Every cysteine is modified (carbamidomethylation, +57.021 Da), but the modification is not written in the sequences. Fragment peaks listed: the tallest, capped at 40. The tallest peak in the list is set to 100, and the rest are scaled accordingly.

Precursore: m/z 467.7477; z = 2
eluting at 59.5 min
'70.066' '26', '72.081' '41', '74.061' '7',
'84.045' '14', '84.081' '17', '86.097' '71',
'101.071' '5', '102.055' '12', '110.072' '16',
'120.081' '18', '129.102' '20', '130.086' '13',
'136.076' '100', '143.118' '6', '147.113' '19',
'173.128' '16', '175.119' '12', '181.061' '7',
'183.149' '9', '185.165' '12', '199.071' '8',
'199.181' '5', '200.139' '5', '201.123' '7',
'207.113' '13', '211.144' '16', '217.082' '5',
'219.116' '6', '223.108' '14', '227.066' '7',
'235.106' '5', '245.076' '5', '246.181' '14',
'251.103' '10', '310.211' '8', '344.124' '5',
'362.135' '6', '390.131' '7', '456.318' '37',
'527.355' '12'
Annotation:
m/z 147.113: y1 +K
m/z 246.181: y2 +V
m/z 456.318: y4 +PL
m/z 527.355: y5 +A
m/z 245.076: b2 +ED
m/z 129.102: y1-H2O
m/z 130.086: y1-NH3
m/z 227.066: b2-H2O
m/z 390.131: b3-H2O
m/z 102.055: a1
m/z 217.082: a2
m/z 183.149: internal PL-CO
m/z 207.113: internal YA-CO
m/z 211.144: internal PL
m/z 235.106: internal YA
m/z 310.211: internal PLV
m/z 70.066: imm(P)
m/z 72.081: imm(V)
m/z 84.045: imm(E-H2O)
m/z 84.081: imm(K-NH3)
m/z 86.097: imm(L/I)
m/z 136.076: imm(Y)
Candidate: EDYAPLVK (very strong)
Formula: C43H67N9O14
Calculated mass: 933.4807 Da
Share of listed intensity explained: 74%
Bonds covered: 5 of 7
Protein match: ADP-ribosyl cyclase/cyclic ADP-ribose hydrolase 1 (Cd38, P56528)
Protein positions: 108-115
Protein's organism: Mus musculus
Neutral mass: 933.481 Da

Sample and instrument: The sample analysed here came from Mus musculus. Protease used: trypsin. The instrument in this experiment was Q Exactive Plus; ions were fragmented by HCD.